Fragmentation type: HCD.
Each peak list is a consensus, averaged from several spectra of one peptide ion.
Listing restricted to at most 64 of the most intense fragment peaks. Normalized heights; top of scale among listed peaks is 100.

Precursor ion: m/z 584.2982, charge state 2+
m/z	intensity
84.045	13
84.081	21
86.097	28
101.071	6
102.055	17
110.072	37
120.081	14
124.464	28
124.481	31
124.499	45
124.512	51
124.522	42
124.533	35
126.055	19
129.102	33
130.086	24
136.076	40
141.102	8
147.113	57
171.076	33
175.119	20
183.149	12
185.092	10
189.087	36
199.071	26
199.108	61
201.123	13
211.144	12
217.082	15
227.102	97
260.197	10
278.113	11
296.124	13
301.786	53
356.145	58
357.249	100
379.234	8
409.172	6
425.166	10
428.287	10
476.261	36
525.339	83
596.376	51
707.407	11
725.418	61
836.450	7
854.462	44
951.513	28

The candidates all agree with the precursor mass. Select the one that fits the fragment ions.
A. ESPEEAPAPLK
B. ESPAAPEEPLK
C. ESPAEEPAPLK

A. b and y ions matched: 11 for A, 7 for B and 9 for C.

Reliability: confident
Peak identities:
84.05 → imm(E-H2O)
84.08 → imm(K-NH3)
86.10 → imm(L/I)
102.06 → a1
129.10 → y1-H2O
130.09 → y1-NH3
147.11 → y1
183.15 → internal PL-CO
185.09 → internal SP
189.09 → a2
199.07 → b2-H2O
199.11 → internal PE-CO
211.14 → internal PL
217.08 → b2
227.10 → internal PE
260.20 → y2
296.12 → b3-H2O
356.15 → internal PEE
357.25 → y3
379.23 → internal PAPL
425.17 → b4-H2O
428.29 → y4
476.26 → y9²⁺
525.34 → y5
596.38 → y6
707.41 → y7-H2O
725.42 → y7
836.45 → y8-H2O
854.46 → y8
951.51 → y9